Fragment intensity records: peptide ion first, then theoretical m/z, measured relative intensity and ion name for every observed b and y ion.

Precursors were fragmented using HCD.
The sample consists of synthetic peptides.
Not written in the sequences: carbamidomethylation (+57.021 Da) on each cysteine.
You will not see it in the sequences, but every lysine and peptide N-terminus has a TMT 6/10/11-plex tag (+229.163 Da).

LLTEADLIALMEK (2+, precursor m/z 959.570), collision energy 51
m=343.2543 i=999 [b1+]
m=872.4927 i=589 [b6+]
m=456.3383 i=410 [b2+]
m=686.4286 i=230 [b4+]
m=557.3860 i=190 [b3+]
m=376.2757 i=150 [y1+]
m=757.4657 i=80 [b5+]
m=505.3183 i=70 [y2+]
m=985.5767 i=70 [b7+]
m=636.3588 i=50 [y3+]
m=820.4800 i=20 [y5+]

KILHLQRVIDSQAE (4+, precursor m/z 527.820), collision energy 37
m=559.0309 i=999 [b10+++]
m=148.0604 i=589 [y1+]
m=588.0416 i=360 [b11+++]
m=630.7278 i=270 [b12+++]
m=407.3018 i=260 [b3++]
m=475.8312 i=230 [b4++]
m=219.0975 i=200 [y2+]
m=449.9712 i=140 [b7+++]
m=350.7597 i=130 [b2++]
m=838.0428 i=120 [b10++]
m=520.6887 i=80 [b9+++]
m=294.2177 i=70 [b1++]
m=482.9940 i=60 [b8+++]
m=532.3732 i=60 [b5++]
m=881.5588 i=60 [b11++]
m=596.4025 i=40 [b6++]
m=587.4281 i=30 [b1+]
m=654.4069 i=30 [b13+++]
m=700.5121 i=20 [b2+]
m=723.9873 i=20 [b8++]
m=813.5963 i=20 [b3+]
m=945.5881 i=20 [b12++]
m=317.5566 i=10 [b4+++]
m=674.4531 i=10 [b7++]

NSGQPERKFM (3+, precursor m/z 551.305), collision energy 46
m=488.2666 i=999 [b3+]
m=616.3252 i=879 [b4+]
m=344.2131 i=549 [b1+]
m=431.2452 i=529 [b2+]
m=654.3846 i=300 [y3+]
m=405.7465 i=160 [y4++]
m=499.7645 i=140 [b7++]
m=842.4205 i=120 [b6+]
m=654.8502 i=100 [y9++]
m=518.7942 i=90 [y6++]
m=150.0583 i=80 [y1+]
m=297.1267 i=70 [y2+]
m=1036.5811 i=60 [y6+]
m=998.5217 i=40 [b7+]

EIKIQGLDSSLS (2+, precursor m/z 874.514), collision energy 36
m=678.4186 i=999 [b8++]
m=765.4506 i=480 [b10++]
m=721.9346 i=380 [b9++]
m=564.3631 i=200 [b6++]
m=620.9051 i=180 [b7++]
m=359.2128 i=140 [b1+]
m=821.9926 i=110 [b11++]
m=829.5547 i=80 [b3+]
m=472.2969 i=70 [b2+]
m=942.6389 i=50 [b4+]
m=1070.6974 i=40 [b5+]
m=219.1339 i=30 [y2+]
m=1127.7189 i=30 [b6+]
m=1355.8298 i=20 [b8+]
m=1240.8030 i=10 [b7+]
m=1276.7310 i=10 [y10+]
m=1389.8151 i=10 [y11+]